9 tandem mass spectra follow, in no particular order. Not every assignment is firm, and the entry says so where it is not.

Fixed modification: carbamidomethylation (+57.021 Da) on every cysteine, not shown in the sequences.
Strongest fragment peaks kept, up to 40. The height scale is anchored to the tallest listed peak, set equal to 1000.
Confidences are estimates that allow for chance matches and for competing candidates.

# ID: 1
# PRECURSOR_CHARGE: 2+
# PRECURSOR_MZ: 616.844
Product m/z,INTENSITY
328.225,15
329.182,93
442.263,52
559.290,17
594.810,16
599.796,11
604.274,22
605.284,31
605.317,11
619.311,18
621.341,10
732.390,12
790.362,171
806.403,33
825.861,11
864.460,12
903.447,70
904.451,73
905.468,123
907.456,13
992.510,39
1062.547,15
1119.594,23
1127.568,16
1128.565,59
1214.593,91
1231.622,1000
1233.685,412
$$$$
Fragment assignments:
605.32  y5
806.40  y7 +SN
905.47  y8 +V
1119.59  y9 +K(hib)
328.23  b2 +IK(hib)
Sequences that fit:
1) IK(hib)VSNTLESR - 40%

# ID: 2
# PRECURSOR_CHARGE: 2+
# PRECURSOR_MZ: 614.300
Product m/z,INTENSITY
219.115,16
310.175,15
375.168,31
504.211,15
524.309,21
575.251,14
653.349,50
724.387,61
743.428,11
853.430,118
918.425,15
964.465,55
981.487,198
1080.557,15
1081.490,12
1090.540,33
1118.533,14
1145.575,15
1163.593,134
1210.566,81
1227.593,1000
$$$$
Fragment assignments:
310.18  y2 +YK
524.31  y3 +K(hib)
653.35  y4 +E
724.39  y5 +A
853.43  y6 +E
981.49  y7 +Q
1080.56  y8 +V
375.17  b3 +M(ox)VQ
504.21  b4 +E
575.25  b5 +A
918.43  b7 +EK(hib)
1081.49  b8 +Y
964.47  y7-NH3
219.12  a2
1227.59  precursor
Sequences that fit:
1) M(ox)VQEAEK(hib)YK - 90%
Mods: oxidation on M1 and hydroxyisobutyrylation on K7
Molecular formula: C53H86N12O19S
Monoisotopic mass: 1226.5853 Da
Order taken from the database: none

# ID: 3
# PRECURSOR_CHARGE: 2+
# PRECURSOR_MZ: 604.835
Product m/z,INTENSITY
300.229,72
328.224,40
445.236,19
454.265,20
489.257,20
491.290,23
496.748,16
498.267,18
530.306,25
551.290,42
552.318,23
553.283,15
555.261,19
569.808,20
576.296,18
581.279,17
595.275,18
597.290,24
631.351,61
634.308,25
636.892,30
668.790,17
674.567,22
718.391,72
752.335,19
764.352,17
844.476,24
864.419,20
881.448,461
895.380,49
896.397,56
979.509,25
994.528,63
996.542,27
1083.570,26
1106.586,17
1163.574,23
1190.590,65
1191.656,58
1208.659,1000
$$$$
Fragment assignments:
530.31  y5
631.35  y6 +T
718.39  y7 +S
881.45  y8 +Y
994.53  y9 +I
328.22  b2 +K(hib)I
491.29  b3 +Y
864.42  y8-NH3
489.26  y9-NH3++
300.23  a2
1208.66  precursor
Sequences that fit:
1) K(hib)IYSTLAGNR - 90%
Mods: hydroxyisobutyrylation on K1
Molecular formula: C53H89N15O17
Monoisotopic mass: 1207.6561 Da
Order taken from the database: L6-R10

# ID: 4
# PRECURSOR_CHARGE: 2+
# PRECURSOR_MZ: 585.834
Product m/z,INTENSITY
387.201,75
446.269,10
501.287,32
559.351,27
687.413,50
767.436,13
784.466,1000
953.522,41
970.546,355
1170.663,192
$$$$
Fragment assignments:
446.27  y3 +K(hib)GR
559.35  y4 +I
687.41  y5 +Q
784.47  y6 +P
970.55  y7 +W
387.20  b3 +SLW
767.44  y6-NH3
953.52  y7-NH3
1170.66  precursor
Sequences that fit:
1) SLWPQIK(hib)GR - 90%
Mods: hydroxyisobutyrylation on K7
Molecular formula: C54H87N15O14
Monoisotopic mass: 1169.6557 Da
Order taken from the database: S1-L2, K7-R9

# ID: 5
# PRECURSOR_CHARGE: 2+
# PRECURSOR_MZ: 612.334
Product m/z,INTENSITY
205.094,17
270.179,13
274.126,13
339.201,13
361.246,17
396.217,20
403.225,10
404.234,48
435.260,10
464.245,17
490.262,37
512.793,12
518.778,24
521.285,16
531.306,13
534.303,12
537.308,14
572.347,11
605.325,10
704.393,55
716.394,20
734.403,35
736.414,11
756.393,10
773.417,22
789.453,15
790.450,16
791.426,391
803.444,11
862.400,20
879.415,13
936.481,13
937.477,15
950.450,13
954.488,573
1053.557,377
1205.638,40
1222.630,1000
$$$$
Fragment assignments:
403.23  y3 +LDR
490.26  y4 +S
704.39  y5 +K(hib)
791.43  y6 +S
396.22  y6++
954.49  y7 +Y
1053.56  y8 +V
270.18  b3 +GIV
734.40  b6 +YSK(hib)
773.42  y6-H2O
936.48  y7-H2O
716.39  b6-H2O
937.48  y7-H2O iso1
Sequences that fit:
1) GIVYSK(hib)SLDR - 90%
Mods: hydroxyisobutyrylation on K6
Molecular formula: C54H90N14O18
Monoisotopic mass: 1222.6558 Da
Order taken from the database: G1-I2, L8-R10

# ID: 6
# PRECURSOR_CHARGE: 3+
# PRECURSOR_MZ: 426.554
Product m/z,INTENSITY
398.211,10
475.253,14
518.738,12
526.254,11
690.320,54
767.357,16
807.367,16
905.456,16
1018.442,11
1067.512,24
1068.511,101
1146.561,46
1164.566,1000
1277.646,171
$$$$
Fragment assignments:
398.21  y3 +HNK
690.32  y5 +YE
1067.51  y7 +YK(hib)
1164.57  y8 +P
1146.56  y8-H2O
1277.65  precursor
475.25  int. PYK(hib)
767.36  int. PYK(hib)YE
Sequences that fit:
1) IPYK(hib)YEHNK - 85%
Mods: hydroxyisobutyrylation on K4
Molecular formula: C60H88N14O17
Monoisotopic mass: 1276.6452 Da
Order taken from the database: Y3-K4, Y5-E6, H7-K9

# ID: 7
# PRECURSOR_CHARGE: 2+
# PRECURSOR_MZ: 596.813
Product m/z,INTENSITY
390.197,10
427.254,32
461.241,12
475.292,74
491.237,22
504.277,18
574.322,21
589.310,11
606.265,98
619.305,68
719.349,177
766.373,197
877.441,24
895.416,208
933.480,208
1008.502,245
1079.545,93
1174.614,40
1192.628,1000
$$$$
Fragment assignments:
504.28  y3 +K(hib)DR
619.31  y4 +D
766.37  y5 +F
895.42  y6 +E
1008.50  y7 +L
1079.55  y8 +A
427.25  b4
574.32  b5 +F
1192.63  precursor
461.24  int. ALEF
Sequences that fit:
1) IALEFDK(hib)DR - 90%
Mods: hydroxyisobutyrylation on K7
Molecular formula: C53H85N13O18
Monoisotopic mass: 1191.6136 Da
Order taken from the database: K7-R9

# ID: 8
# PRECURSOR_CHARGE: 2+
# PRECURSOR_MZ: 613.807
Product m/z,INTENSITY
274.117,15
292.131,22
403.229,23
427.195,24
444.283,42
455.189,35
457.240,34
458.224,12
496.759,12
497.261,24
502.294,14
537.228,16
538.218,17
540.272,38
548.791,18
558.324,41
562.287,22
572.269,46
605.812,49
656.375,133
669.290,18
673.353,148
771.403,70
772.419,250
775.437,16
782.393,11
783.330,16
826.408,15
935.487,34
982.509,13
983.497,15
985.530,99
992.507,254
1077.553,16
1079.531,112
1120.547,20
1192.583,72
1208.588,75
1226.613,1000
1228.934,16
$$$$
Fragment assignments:
444.28  y3 +PK(lac)K
558.32  y4 +N
673.35  y5 +D
772.42  y6 +V
935.49  y7 +Y
992.51  y8 +G
496.76  y8++
1079.53  y9 +S
540.27  y9++
292.13  b3 +FSG
455.19  b4 +Y
669.29  b6 +VD
783.33  b7 +N
274.12  b3-H2O
427.20  a4
1226.61  precursor
Sequences that fit:
1) FSGYVDNPK(lac)K - 85%
2) FSGYVDNPKK(lac) - 5%
Mods: lactylation on K9
Molecular formula: C56H83N13O18
Monoisotopic mass: 1225.5979 Da
Order taken from the database: P8-K10

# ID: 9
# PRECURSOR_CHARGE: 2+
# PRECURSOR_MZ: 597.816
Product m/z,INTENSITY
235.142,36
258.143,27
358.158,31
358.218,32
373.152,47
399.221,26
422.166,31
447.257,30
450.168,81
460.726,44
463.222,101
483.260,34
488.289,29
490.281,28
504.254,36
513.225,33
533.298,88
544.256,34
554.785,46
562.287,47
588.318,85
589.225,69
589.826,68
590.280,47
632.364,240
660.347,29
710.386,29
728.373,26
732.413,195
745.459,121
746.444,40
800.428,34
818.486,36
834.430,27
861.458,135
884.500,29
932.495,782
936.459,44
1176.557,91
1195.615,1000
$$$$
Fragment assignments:
490.28  y3 +K(hib)EK
732.41  y5 +IE
861.46  y6 +E
932.50  y7 +A
463.22  b4
258.14  y2-H2O
235.14  a2
Sequences that fit:
1) YVAEIEK(hib)EK - 75%
2) YVAEIEKEK(hib) - 10%

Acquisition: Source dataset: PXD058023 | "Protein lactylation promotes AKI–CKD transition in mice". The sample derives from Mus musculus. Proteins were cut into peptides with trypsin. Note that the instrument was timsTOF Pro. These are deconvoluted peaks, so an ion of higher charge, the precursor included, can appear at its 1+ m/z.